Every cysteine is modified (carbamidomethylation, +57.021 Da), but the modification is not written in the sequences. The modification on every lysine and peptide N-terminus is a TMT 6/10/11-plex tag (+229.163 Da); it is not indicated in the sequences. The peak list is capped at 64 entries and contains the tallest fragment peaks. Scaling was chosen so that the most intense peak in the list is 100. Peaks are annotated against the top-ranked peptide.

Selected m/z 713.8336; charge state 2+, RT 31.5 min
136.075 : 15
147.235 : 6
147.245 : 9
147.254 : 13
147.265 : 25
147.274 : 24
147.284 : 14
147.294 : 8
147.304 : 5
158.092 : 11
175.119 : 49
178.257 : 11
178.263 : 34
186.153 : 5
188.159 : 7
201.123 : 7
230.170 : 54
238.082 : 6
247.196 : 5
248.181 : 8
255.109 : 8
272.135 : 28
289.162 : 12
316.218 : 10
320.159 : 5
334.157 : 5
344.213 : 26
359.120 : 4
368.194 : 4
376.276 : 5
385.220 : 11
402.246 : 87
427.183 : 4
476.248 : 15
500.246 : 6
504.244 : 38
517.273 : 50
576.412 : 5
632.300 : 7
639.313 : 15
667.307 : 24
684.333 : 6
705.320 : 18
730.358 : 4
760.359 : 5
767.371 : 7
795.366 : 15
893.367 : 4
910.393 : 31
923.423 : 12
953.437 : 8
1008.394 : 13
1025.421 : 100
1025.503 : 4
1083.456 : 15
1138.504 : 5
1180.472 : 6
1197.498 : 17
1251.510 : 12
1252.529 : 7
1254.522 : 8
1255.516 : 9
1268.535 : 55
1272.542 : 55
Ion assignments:
136.075 Imm-Y
158.092 y1-NH3
175.119 y1
230.170 cleaved tag
272.135 y2-NH3
289.162 y2
316.218 a1
344.213 b1
359.120 int. QDD
385.220 y3-NH3
402.246 y3
476.248 a2
500.246 y4-NH3
504.244 b2
517.273 y4
632.300 y5
639.313 a3
667.307 b3
705.320 p-NH3++
760.359 y6
767.371 a4
795.366 b4
893.367 b5-NH3
910.393 b5
923.423 y7
1008.394 b6-NH3
1025.421 b6
1083.456 y8
1138.504 b7
Suggested sequence: NCYQDDINR 99%
Molecular formula: C55[13C]4H92N17[15N]O21S; Calculated monoisotopic mass: 1425.6510 Da; Mass error: +1.2 ppm; Cleavages seen: 8 of 8; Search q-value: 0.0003; Organism: Cricetulus griseus; Precursor neutral mass: 1425.653 Da; Order taken from the database: none

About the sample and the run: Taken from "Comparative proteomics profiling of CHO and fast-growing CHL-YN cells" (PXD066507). Species of origin: Cricetulus griseus. The sample: tmt channels: CHO-K1-IgG cells, CHL-YN-IgG cells, lung tissue (triplicates); fraction: 23. For digestion, trypsin was used. Fragmentation was carried out by HCD, with Orbitrap Fusion Lumos as the instrument.